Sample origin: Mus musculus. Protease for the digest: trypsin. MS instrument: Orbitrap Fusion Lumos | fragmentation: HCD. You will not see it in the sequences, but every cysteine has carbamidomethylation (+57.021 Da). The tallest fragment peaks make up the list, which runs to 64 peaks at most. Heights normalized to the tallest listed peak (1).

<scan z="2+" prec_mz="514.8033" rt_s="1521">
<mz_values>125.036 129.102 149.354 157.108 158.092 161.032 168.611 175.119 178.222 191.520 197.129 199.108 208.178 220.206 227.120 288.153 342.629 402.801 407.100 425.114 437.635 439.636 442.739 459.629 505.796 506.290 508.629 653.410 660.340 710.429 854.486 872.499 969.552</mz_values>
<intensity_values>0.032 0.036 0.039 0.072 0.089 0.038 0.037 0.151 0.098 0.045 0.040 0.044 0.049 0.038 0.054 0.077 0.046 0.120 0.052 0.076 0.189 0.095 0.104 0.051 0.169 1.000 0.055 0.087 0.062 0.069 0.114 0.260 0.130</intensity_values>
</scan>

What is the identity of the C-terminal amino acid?
Arginine [R].

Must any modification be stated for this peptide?
The answer is no.

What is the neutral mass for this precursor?
Applying (m/z − 1.00728) × 2 yields 1027.592 Da.

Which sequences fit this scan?
RLVNAVGSGR - 98%

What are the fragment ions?
157.108,y1-H2O
158.092,y1-NH3
175.119,y1
505.796,precursor-H2O(2+)
506.290,precursor-NH3(2+)
653.410,b6
660.340,y7
710.429,b7
854.486,b9
872.499,y9

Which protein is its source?
Secretogranin-2 (Scg2, Q03517), residues 318 to 327.

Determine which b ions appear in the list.
b6, b7 and b9.

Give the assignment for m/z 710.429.
What appears at m/z 710.429 is b7, namely the first 7 residues (RLVNAVG), charge 1+.